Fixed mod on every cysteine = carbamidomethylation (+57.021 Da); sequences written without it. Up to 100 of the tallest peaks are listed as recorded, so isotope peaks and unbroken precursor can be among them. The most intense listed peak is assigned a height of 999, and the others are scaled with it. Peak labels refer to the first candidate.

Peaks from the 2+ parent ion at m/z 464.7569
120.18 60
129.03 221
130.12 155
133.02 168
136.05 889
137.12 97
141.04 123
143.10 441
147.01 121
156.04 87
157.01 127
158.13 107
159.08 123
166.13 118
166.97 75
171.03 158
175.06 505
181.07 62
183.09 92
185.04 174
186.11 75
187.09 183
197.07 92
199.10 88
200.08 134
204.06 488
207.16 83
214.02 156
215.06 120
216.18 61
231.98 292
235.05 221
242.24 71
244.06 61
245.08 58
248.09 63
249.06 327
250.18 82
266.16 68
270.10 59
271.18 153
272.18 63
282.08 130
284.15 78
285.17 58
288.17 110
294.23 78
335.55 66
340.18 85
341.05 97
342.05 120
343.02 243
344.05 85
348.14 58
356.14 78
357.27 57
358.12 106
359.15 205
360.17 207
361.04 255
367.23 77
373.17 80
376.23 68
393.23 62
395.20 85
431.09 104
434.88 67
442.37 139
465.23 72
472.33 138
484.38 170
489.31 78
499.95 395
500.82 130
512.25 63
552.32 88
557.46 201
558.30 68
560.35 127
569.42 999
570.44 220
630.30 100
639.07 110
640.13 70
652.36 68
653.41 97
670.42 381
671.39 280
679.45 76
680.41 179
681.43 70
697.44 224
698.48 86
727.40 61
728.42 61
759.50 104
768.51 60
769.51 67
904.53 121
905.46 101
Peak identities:
- 175.06: y1+ +R
- 288.17: y2+ +L
- 359.15: y3+ +A
- 472.33: y4+ +L
- 569.42: y5+ +P
- 697.44: y6+ +Q
- 768.51: y7+ +A
- 231.98: b2+ +CA
- 360.17: b3+ +Q
- 270.10: y2-H2O+
- 271.18: y2-NH3+
- 679.45: y6-H2O+
- 214.02: b2-H2O+
- 342.05: b3-H2O+
- 343.02: b3-NH3+
- 133.02: a1+
- 204.06: a2+
- 552.32: b5-H2O+ or y5-NH3+
- 570.44: y5+ isotope
- 698.48: y6+ isotope
Peptide: CAQPLALR
Conf.: 99%
Alternatives: none
Modifications: only the fixed ones
Chemical formula: C39H69N13O11S
Matched intensity: 31%
Bonds covered: 7 of 7
Order taken from the database: none

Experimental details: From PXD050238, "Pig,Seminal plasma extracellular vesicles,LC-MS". Biological source: Sus scrofa domesticus. Conditions of this sample: strain: Yorkshire; material: seminal plasma extracellular vesicles; extract: ultracentrifugation-isolated vesicles, urea lysis, FASP trypsin digest. Cleavage enzyme: trypsin. Tandem mass spectra were obtained on Orbitrap Fusion by means of HCD fragmentation. MS2 resolution: low (0.5 m/z tolerance).